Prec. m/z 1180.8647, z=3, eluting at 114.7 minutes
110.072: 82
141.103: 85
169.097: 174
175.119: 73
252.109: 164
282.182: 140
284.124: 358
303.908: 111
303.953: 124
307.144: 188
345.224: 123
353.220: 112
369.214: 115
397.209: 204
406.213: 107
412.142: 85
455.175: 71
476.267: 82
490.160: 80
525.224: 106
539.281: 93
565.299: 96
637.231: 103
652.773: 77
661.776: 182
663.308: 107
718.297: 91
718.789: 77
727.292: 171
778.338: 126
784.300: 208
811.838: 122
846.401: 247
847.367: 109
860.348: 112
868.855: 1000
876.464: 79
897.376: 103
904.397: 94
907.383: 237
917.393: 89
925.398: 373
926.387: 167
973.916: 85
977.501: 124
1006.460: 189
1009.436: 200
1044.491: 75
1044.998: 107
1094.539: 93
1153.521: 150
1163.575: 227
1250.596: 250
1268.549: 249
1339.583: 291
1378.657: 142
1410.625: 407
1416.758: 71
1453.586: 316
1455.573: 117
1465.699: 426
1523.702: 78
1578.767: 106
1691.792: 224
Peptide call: [Carbamyl]-AHC[Carbamidomethyl]LSEVEHDTMPADLPAIAADFVEDQEVC[Carbamidomethyl]K (low, 60%)
Observed mass: 3539.572 Da
Annotated peaks: {"307.144": "y2", "406.213": "y3", "663.308": "y5", "778.338": "y6", "907.383": "y7", "1006.460": "y8", "1153.521": "y9", "1268.549": "y10", "1339.583": "y11", "1410.625": "y12", "1523.702": "y13", "1691.792": "y15", "846.401": "y15^2+", "1044.491": "y19^2+", "252.109": "b2", "412.142": "b3", "525.224": "b4", "661.776": "b11^2+", "1453.586": "b12", "727.292": "b12^2+", "868.855": "b15^2+", "925.398": "b16^2+", "973.916": "b17^2+", "1009.436": "b18^2+", "652.773": "b11-18^2+", "718.297": "b12-18^2+", "141.103": "PA-28 internal", "169.097": "PA internal", "282.182": "LPA internal", "284.124": "PAD internal", "353.220": "PAIA internal", "397.209": "PADL internal", "539.281": "PAIAAD internal", "565.299": "PADLPA internal", "110.072": "immonium H", "1044.998": "y19^2+ isotope"}

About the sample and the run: The sample was obtained from Mus musculus. Sample conditions: genotype: wild type; health: healthy. The sample was digested using trypsin. Peptides were fragmented with HCD and the spectra were recorded on Q Exactive HF-X.